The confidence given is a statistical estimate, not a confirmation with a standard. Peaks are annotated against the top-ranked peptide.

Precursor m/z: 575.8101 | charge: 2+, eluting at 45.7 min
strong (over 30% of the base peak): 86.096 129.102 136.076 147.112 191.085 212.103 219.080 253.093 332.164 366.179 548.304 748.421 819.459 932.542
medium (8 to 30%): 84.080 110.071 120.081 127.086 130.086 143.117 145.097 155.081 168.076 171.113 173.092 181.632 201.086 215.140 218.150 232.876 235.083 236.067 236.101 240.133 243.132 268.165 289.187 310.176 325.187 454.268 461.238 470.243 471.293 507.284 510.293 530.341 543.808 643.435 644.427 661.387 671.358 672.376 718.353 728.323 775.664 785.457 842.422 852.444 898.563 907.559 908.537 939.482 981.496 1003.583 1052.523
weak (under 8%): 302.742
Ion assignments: immonium K-NH3 84.080 | immonium L/I 86.096 | y1-H2O 129.102 | y1-NH3 130.086 | y1 147.112 | b2-CH4SO 155.081 | a2 191.085 | y2 218.150 | b2 219.080 | b3-CH4SO 268.165 | b3 332.164 | precursor-CH4SO(2+) 543.808 | y6 548.304 | y7 661.387 | y8 748.421 | y9 819.459 | y10 932.542 | y11 1003.583
Best hit: M[+15.9949]ALASIGSSVAK
Match probability: 99%
Could also be: -
Modified residues: oxidation on M1 | Monoisotopic mass: 1149.6064 Da | Matched intensity: 45% | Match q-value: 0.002 | Order not shown by the fragments: G7-V10

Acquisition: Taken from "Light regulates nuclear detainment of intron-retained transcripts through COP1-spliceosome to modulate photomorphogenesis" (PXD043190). Sample organism: Arabidopsis thaliana. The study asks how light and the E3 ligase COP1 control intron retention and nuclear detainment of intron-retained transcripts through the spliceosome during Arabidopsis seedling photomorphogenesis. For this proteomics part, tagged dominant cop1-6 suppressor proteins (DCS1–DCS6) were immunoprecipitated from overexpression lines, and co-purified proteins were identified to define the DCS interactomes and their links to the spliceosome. Recorded for this sample: genotype: DCS1 overexpression (YFP tag); treatment: immunoprecipitation bait DCS1 (YFP tag). Digestion enzyme: trypsin. Fragmentation was carried out by HCD, with Orbitrap Fusion as the instrument.